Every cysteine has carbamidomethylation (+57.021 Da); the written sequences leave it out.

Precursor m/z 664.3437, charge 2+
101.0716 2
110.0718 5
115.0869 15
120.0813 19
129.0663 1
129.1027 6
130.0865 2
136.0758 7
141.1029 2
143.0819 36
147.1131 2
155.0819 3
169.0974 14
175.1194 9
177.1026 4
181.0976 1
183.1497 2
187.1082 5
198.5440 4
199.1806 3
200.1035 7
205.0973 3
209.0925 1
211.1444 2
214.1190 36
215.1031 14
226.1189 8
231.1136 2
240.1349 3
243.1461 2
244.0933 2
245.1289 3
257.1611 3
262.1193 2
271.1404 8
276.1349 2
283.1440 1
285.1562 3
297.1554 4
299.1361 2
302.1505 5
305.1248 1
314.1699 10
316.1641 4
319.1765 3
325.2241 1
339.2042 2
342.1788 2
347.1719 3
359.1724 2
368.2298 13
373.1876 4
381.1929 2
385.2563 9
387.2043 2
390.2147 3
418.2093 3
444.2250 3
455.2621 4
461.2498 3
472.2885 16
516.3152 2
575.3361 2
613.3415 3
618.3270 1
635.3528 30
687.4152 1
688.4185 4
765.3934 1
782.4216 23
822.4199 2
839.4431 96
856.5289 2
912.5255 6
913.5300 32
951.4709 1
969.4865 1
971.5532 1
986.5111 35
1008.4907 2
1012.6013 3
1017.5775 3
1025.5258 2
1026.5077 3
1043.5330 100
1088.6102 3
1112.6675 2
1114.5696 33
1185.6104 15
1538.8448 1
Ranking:
  AAAAGFGFYSPLR (confidence 0.99)
Modifications: none | Elemental formula: C63H90N16O16 | Error: +0.6 ppm | Intensity explained: 73% | Bonds covered: 10 of 12 | Neutral mass: 1326.673 Da | Order not shown by the fragments: P11-L12
Fragment assignments: y1 = 175.1194 | y3 = 385.2563 | y4 = 472.2885 | y5 = 635.3528 | y6 = 782.4216 | y7 = 839.4431 | y8 = 986.5111 | y9 = 1043.5330 | y10 = 1114.5696 | y11 = 1185.6104 | b2 = 143.0819 | b3 = 214.1190 | b4 = 285.1562 | b5 = 342.1788 | y3-NH3 = 368.2298 | y4-NH3 = 455.2621 | y5-NH3 = 618.3270 | y6-NH3 = 765.3934 | y7-NH3 = 822.4199 | y8-NH3 = 969.4865 | y9-H2O = 1025.5258 | y9-NH3 = 1026.5077 | a2 = 115.0869 | a4 = 257.1611 | internal AG-CO = 101.0716 | internal AG = 129.0663 | internal GF-CO = 177.1026 | internal PL-CO = 183.1497 | internal AAG = 200.1035 | internal GF = 205.0973 | internal PL = 211.1444 | internal GFG = 262.1193 | internal AAAG = 271.1404 | internal AGF = 276.1349 | internal AAGF = 347.1719 | imm(F) = 120.0813 | imm(Y) = 136.0758
Probably co-isolated: DVVVPQLLTGQR [z=2] - b2 = 215.1031 | b3 = 314.1699 | y4 = 461.2498 | y6 = 687.4152 | y8 = 912.5255

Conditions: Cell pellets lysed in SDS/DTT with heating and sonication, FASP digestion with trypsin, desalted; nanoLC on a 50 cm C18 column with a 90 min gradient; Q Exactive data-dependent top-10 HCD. Sample details: organism: Treponema phagedenis; material: cell pellet. Peptides were produced with trypsin as the protease. MS instrument: Q Exactive.